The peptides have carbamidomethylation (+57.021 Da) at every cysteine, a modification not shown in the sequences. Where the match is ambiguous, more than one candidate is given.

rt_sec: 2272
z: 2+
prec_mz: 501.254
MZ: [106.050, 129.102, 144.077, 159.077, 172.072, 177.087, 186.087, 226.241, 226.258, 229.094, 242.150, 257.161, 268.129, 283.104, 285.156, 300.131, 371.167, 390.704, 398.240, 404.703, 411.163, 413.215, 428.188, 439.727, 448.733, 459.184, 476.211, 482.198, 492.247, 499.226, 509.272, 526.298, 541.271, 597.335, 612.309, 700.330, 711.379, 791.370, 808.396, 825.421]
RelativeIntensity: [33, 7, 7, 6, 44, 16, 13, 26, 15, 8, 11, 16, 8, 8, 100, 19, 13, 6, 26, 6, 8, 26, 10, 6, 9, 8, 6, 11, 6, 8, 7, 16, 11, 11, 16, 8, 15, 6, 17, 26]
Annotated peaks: 106.05 = y1 +S; 177.09 = y2 +A; 476.21 = y5 +ANN; 172.07 = b2 +NG; 285.16 = b3 +L; 398.24 = b4 +L; 526.30 = b5 +Q; 597.34 = b6 +A; 711.38 = b7 +N; 825.42 = b8 +N; 159.08 = y2-H2O; 459.18 = y5-NH3; 700.33 = y7-NH3; 268.13 = b3-NH3; 509.27 = b5-NH3; 808.40 = b8-NH3; 144.08 = a2; 257.16 = a3; 492.25 = parent-H2O++; 186.09 = AN internal; 229.09 = NN internal; 242.15 = LQ internal; 300.13 = ANN internal; 371.17 = ANNA internal; 428.19 = QANN internal
Suggested sequence: NGLLQANNAS
Match confidence: 99%
Modified residues: none; Molecular formula: C40H68N14O16; Theoretical neutral mass: 1000.4938 Da; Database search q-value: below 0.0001; Protein: Hypersensitive-induced response protein 3 (HIR3, Q9SRH6); Location: 276-285; Stretches of unproven order: N1-G2

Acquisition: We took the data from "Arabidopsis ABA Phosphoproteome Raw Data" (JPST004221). The specimen is from Arabidopsis thaliana. Conditions of this sample: strain: Col-0; genotype: wild type; material: root; treatment: abscisic acid (ABA); dose: 50 µM; time: 0 min; extract: phosphopeptide enrichment (HAMMOC). Digested with trypsin. Acquisition details: instrument Q Exactive, fragmentation HCD.